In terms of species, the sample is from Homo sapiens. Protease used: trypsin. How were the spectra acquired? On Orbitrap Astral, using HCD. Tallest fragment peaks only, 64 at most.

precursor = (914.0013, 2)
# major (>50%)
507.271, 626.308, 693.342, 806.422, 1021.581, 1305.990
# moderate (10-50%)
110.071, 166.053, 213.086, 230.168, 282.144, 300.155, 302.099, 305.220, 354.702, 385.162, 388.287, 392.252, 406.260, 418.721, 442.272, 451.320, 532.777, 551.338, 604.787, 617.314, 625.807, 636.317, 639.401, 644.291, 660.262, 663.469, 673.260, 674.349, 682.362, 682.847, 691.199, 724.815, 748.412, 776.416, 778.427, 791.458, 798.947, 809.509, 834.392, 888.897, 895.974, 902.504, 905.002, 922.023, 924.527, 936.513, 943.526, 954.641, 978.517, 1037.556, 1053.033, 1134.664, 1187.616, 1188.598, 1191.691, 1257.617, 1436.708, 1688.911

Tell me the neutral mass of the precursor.
M = (m/z − 1.00728) × 2 = 1825.988 Da.

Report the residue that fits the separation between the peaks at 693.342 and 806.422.
Observed 113.080, residue mass 113.084, matched to leucine or isoleucine (L/I).

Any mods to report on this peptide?
Yes, the peptide bears a TMTpro tag on the N-terminus and a TMTpro tag on K12.

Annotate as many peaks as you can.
{"int EGL-H2O": 282.144, "int EGL": 300.155, "int DEG": 302.099, "b1": 392.252, "y1": 451.320, "b2": 507.271, "b3": 636.317, "y3": 639.401, "b4": 693.342, "a5": 778.427, "b5": 806.422, "y5": 809.509, "p-H2O++": 905.002, "y6": 924.527, "y7": 1021.581, "y8": 1134.664, "b9": 1188.598, "y9": 1191.691, "b10-H2O": 1257.617}

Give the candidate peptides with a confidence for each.
[+304.2071]-SDEGLPDGLSTK[+304.2071]
P(correct): 0.99
Next best: none